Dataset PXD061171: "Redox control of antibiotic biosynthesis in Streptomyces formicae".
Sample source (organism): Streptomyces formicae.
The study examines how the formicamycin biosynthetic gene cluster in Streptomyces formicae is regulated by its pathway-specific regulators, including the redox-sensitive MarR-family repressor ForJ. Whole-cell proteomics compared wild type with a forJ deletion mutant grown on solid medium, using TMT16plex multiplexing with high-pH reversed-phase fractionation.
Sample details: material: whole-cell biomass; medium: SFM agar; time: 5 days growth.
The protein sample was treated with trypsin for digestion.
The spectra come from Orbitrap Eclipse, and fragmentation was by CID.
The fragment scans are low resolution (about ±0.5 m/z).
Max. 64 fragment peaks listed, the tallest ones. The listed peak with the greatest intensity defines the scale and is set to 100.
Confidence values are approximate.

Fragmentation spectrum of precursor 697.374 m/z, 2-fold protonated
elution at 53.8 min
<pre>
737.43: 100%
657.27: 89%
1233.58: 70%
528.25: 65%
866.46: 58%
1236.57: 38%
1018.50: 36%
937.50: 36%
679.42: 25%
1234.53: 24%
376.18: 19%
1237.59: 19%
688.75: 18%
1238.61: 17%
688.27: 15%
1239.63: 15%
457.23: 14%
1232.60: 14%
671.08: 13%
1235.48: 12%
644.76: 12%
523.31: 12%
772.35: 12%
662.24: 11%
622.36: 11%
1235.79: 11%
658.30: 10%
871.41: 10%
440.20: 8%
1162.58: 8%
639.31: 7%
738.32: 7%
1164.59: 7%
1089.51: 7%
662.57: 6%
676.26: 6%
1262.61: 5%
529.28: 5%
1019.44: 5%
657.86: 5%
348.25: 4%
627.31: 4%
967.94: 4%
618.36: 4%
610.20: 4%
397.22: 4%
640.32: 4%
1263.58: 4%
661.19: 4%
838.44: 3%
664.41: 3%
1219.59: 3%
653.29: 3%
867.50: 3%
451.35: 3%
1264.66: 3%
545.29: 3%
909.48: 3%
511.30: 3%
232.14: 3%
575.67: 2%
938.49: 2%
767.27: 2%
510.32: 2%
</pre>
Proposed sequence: [+304.2071]-AFVDEAPQGR
Probability: 99%
Runners-up: none close
Modified residues: a TMTpro tag on the N-terminus | Molecular formula: C55[13C]7H97N15[15N]2O19 | Calculated monoisotopic mass: 1392.7322 Da | Matched intensity: 58% | Protein: Putative membrane protein (KY5_3932c, A0A291QAW7) | Protein positions: 23-32 | Measured neutral mass: 1392.733 Da | Order taken from the database: P7-Q8
Annotation: 232.14 y2 | 457.23 y4 | 528.25 y5 | 657.27 y6 | 772.35 y7 | 871.41 y8 | 1018.50 y9 | 376.18 b1 | 523.31 b2 | 622.36 b3 | 737.43 b4 | 866.46 b5 | 937.50 b6 | 1162.58 b8 | 1219.59 b9 | 440.20 y4-NH3 | 511.30 y5-NH3 | 639.31 y6-H2O | 348.25 a1 | 838.44 a5 | 909.48 a6 | 688.27 prec-H2O^2 | 529.28 y5 13C | 738.32 b4 13C | 867.50 b5 13C | 938.49 b6 13C | 1019.44 y9 13C